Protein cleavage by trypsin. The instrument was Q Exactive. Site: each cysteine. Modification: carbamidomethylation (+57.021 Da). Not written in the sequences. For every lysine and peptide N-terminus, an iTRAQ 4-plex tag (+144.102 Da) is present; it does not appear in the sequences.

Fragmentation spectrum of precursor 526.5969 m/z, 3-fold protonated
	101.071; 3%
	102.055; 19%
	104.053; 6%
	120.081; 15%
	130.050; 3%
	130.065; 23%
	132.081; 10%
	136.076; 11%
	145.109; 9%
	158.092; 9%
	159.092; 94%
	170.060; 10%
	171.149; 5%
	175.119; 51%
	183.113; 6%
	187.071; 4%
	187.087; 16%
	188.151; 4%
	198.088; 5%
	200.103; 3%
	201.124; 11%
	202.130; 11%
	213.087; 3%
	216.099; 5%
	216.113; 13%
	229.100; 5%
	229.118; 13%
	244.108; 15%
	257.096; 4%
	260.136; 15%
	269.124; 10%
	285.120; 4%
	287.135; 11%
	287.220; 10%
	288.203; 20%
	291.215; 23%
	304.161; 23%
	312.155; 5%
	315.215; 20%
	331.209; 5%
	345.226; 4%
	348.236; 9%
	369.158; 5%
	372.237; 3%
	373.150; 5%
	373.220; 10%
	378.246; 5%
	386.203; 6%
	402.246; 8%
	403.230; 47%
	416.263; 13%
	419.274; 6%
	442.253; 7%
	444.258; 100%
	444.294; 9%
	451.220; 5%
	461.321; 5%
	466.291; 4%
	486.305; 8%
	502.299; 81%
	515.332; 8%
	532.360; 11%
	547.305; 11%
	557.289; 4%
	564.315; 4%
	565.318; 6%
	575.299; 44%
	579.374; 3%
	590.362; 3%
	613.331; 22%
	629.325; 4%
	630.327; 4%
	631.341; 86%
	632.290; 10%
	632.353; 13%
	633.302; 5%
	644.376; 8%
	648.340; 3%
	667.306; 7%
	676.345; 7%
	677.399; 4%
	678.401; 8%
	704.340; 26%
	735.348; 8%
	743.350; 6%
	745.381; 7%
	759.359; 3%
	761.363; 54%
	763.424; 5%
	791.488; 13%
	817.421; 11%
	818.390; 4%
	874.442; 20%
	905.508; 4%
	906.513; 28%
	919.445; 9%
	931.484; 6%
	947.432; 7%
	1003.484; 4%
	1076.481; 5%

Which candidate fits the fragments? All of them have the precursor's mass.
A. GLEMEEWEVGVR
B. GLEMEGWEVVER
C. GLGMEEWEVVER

B: GLEMEGWEVVER. Matching the b and y ions to the spectrum gives 10 for A, 16 for B and 13 for C.

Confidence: confident
Fragment ions: E immonium (102.055), M immonium (104.053), whole tag (145.109), y1-NH3+ (158.092), W immonium (159.092), y1+ (175.119), internal EG (187.071), internal EV-CO (201.124), b1+ (202.130), internal GW-CO (216.113), internal EV (229.118), internal GW (244.108), y2-NH3+ (287.135), a2+ (287.220), y2+ (304.161), b2+ (315.215), internal EGW (373.150), y3-NH3+ (386.203), y3+ (403.230), a3+ (416.263), b3+ (444.258), y4+ (502.299), a4+ (547.305), b4-H2O+ (557.289), b4+ (575.299), y5-H2O+ (613.331), y5+ (631.341), y10++ (632.290), a5+ (676.345), b5+ (704.340), b6-H2O+ (743.350), b6+ (761.363), y6+ (817.421), y7+ (874.442), y8+ (1003.484), b8+ (1076.481)